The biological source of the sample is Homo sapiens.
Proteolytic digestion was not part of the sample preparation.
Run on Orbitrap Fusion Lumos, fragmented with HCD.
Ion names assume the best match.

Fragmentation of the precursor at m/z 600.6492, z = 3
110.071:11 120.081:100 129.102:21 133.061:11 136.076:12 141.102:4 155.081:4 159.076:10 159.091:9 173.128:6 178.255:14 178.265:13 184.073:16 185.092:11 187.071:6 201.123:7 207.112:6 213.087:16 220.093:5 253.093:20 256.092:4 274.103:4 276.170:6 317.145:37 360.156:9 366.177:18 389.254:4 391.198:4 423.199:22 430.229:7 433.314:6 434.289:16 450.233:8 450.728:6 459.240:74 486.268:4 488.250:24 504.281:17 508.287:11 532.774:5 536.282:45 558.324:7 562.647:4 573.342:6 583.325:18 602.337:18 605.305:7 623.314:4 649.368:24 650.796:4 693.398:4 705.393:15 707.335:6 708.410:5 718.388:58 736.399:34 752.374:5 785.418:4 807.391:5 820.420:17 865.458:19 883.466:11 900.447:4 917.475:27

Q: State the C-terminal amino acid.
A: Asparagine, written N.

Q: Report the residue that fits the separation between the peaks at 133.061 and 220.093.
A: The peaks are 87.032 apart, matching serine (S) with residue mass 87.032.

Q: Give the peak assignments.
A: 133.061 is y1 +N, 220.093 is y2 +S, 317.145 is y3 +P, 430.229 is y4 +I, 558.324 is y5 +K, 705.393 is y6 +F, 820.420 is y7 +D, 917.475 is y8 +P, 459.240 is y8^2+, 532.774 is y9^2+ +F, 253.093 is b2 +DH, 366.177 is b3 +I, 423.199 is b4 +G, 536.282 is b5 +I, 649.368 is b6 +I, 736.399 is b7 +S, 883.466 is b8 +F, 900.447 is y8-NH3, 450.233 is y8-H2O^2+, 450.728 is y8-NH3^2+, 718.388 is b7-H2O, 865.458 is b8-H2O, 508.287 is a5, 173.128 is int IS-CO, 185.092 is int PS, 201.123 is int IS, 213.087 is int PD, 276.170 is int FK, 360.156 is int FPD, 389.254 is int FKI, 391.198 is int DFK, 488.250 is int PDFK, 504.281 is int DFKI, 110.071 is imm H, 120.081 is imm F

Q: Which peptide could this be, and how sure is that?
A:
* DHIGIISFPDFKIPSN: 99%

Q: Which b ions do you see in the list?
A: b2, b3, b4, b5, b6, b7 and b8.